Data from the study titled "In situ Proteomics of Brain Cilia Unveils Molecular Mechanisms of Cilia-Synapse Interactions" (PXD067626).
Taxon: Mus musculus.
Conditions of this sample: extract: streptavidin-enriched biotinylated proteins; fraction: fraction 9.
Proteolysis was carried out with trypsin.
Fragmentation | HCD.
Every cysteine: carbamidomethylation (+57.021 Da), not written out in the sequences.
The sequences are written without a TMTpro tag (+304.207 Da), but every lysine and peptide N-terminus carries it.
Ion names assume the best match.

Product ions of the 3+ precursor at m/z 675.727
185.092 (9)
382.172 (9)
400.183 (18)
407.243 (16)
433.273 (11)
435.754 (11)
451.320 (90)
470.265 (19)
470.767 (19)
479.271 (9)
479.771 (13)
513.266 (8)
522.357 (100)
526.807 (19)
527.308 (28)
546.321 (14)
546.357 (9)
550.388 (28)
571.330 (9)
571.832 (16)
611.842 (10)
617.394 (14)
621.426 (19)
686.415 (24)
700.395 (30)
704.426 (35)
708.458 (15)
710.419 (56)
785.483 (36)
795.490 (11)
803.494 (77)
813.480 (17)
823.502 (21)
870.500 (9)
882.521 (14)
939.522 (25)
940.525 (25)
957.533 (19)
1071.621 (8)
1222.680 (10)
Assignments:
y1 +K: 451.320
y2 +V: 550.388
y3 +C: 710.419
y4 +L: 823.502
y8: 1222.680
y8^2+: 611.842
y10^3+ +SV: 470.265
b1 +Q: 433.273
b2 +L: 546.357
b3 +A: 617.394
b4 +S: 704.426
b5 +V: 803.494
b4-H2O: 686.415
b5-H2O: 785.483
int PS: 185.092
int PSSQ: 400.183
int PSSQL: 513.266
Possible identities:
  QLASVPSSQLCVK, probability 99%
PTMs: only the fixed ones
Formula: C76[13C]14H155N19[15N]4O26S
Calculated mass: 2024.1585 Da
Share of listed intensity explained: 51%
Backbone bonds with an ion: 9 of 12
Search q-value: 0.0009
Precursor neutral mass: 2024.159 Da